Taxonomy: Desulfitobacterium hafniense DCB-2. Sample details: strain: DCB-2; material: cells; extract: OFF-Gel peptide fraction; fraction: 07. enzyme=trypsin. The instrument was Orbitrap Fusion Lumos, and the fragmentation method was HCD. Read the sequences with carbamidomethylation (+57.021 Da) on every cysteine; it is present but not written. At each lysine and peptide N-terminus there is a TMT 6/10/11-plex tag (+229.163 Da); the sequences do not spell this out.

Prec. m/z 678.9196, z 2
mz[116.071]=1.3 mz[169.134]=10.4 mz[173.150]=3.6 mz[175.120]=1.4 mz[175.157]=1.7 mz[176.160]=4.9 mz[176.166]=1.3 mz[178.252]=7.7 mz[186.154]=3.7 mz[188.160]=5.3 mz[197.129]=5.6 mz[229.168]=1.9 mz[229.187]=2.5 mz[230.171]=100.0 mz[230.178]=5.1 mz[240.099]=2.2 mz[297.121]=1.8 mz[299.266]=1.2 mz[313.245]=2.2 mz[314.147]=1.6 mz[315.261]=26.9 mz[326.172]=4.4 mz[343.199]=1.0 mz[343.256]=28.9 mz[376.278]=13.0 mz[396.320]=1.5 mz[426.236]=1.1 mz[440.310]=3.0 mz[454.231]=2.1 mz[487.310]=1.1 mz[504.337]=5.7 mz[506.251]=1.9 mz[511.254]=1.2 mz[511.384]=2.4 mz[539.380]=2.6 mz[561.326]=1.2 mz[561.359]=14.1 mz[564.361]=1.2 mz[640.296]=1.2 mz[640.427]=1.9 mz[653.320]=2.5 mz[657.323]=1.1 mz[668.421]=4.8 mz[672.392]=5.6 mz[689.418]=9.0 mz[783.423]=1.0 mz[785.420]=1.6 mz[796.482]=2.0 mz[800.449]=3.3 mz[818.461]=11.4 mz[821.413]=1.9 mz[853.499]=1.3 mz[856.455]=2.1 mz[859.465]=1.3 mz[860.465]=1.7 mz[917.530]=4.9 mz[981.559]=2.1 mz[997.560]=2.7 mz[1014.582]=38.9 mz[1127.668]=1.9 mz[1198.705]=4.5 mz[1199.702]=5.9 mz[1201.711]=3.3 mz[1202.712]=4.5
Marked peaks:
- 376.278: y1
- 504.337: y2
- 561.359: y3
- 689.418: y4
- 818.461: y5
- 917.530: y6
- 1014.582: y7
- 343.256: b1
- 440.310: b2
- 539.380: b3
- 668.421: b4
- 796.482: b5
- 853.499: b6
- 981.559: b7
- 487.310: y2-17
- 672.392: y4-17
- 800.449: y5-18
- 997.560: y7-17
- 315.261: a1
- 511.384: a3
- 640.427: a4
- 169.134: internal PV-28
- 197.129: internal PV
- 314.147: internal QGQ
- 326.172: internal PVE
- 454.231: internal PVEQ
- 511.254: internal PVEQG
- 230.171: whole tag
Putative peptide: LPVEQGQK
Reliability: 0.99
PTMs: only the fixed ones
Molecular formula: C55[13C]8H107N13[15N]2O17
Calculated mass: 1355.8178 Da
Precursor mass error: +5.0 ppm
Matched intensity: 77%
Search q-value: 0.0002
From protein: histidine kinase (Dhaf_1006, B8FYH9)
Position in protein: 246-253
Precursor neutral mass: 1355.825 Da
Order taken from the database: none